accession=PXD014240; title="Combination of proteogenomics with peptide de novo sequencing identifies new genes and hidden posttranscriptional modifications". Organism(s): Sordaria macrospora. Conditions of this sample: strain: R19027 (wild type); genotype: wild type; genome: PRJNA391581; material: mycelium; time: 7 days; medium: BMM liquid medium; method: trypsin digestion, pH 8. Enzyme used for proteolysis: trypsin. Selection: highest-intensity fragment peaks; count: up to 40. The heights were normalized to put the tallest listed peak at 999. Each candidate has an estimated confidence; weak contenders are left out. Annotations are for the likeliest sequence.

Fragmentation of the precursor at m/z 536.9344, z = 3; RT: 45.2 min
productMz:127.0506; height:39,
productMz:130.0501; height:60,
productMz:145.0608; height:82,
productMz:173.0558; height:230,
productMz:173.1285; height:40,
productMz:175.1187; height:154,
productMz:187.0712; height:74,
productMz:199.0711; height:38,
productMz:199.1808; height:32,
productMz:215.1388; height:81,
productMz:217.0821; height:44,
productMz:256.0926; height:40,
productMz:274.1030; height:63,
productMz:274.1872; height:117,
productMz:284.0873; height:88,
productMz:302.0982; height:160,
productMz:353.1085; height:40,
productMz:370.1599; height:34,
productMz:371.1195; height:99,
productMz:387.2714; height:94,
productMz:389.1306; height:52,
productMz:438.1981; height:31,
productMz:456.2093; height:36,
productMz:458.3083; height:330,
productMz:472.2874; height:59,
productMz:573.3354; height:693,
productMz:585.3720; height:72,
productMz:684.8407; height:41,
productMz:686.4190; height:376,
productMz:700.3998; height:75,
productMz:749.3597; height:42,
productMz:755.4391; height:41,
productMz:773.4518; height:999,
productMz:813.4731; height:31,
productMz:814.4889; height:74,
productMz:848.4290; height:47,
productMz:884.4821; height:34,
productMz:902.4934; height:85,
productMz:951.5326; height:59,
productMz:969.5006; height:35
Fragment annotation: 175.1187 [y1] | 274.1872 [y2] | 472.2874 [y4] | 585.3720 [y5] | 700.3998 [y6] | 215.1388 [a2]
Possible identities:
1) IEDDGEHLDLPTVR | highly likely
Molecular formula: C68H109N19O26
Intensity explained: 12%
Bond coverage: 5 of 13
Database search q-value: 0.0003
Protein's organism: Sordaria macrospora
Observed mass: 1607.781 Da
Probably co-isolated: DGESLDAIVR [z=2] - 173.0558 [b2] | 302.0982 [b3] | 387.2714 [y3] | 389.1306 [b4] | 458.3083 [y4] | 573.3354 [y5] | 686.4190 [y6] | 773.4518 [y7] | 902.4934 [y8]